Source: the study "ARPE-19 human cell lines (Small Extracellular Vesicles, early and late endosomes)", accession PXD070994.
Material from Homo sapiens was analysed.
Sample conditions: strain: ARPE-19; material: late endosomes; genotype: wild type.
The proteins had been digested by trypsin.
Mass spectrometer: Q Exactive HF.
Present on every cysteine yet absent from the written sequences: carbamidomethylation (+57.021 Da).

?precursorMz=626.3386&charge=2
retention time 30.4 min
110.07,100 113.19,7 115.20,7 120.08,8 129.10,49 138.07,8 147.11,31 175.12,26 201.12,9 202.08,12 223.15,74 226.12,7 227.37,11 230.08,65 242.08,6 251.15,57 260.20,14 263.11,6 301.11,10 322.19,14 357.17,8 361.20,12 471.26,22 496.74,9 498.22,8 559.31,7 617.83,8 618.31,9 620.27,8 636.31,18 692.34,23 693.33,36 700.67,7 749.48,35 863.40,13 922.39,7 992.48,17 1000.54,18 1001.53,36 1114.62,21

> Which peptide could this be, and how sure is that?
1) HLQEQLNELK [very high]

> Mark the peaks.
110.07 [imm H] | 129.10 [y1-H2O] | 147.11 [y1] | 223.15 [a2] | 251.15 [b2] | 260.20 [y2] | 361.20 [b3-H2O] | 496.74 [b8++] | 617.83 [parent-NH3++] | 618.31 [b5-H2O] | 636.31 [b5] | 992.48 [b8] | 1001.53 [y8] | 1114.62 [y9]

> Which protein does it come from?
Merlin (NF2, P35240), residues 534 to 543.

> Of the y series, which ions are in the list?
y1, y2, y8 and y9.